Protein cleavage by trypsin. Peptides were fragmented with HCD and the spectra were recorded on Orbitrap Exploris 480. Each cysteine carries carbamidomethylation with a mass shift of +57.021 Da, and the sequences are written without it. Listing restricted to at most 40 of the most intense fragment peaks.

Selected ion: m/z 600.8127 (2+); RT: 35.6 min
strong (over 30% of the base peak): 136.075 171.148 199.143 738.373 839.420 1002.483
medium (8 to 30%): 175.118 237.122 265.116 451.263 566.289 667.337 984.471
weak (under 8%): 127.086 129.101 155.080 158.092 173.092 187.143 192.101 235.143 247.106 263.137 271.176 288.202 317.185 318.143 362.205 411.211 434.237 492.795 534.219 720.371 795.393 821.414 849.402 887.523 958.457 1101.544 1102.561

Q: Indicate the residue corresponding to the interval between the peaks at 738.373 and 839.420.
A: Here the gap is 101.047, a match for threonine (T) with its residue mass of 101.048.

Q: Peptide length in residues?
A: The peptide has 10 residues.

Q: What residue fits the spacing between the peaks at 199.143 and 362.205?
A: Gap of 163.062 observed, consistent with residue mass 163.063 for tyrosine (Y).

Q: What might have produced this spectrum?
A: VVYTATDYLR
Certainty: confident

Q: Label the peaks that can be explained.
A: 136.08 imm(Y); 155.08 TA-H2O internal; 158.09 y1-NH3; 171.15 a2; 173.09 TA internal; 175.12 y1; 199.14 b2; 235.14 VY-CO internal; 237.12 YT-CO internal; 247.11 YT-H2O internal; 263.14 VY internal; 265.12 YT internal; 271.18 y2-NH3; 288.20 y2; 362.21 b3; 411.21 y7-H2O++; 434.24 y3-NH3; 451.26 y3; 566.29 y4; 667.34 y5; 738.37 y6; 821.41 y7-H2O; 839.42 y7; 984.47 y8-H2O; 1002.48 y8; 1101.54 y9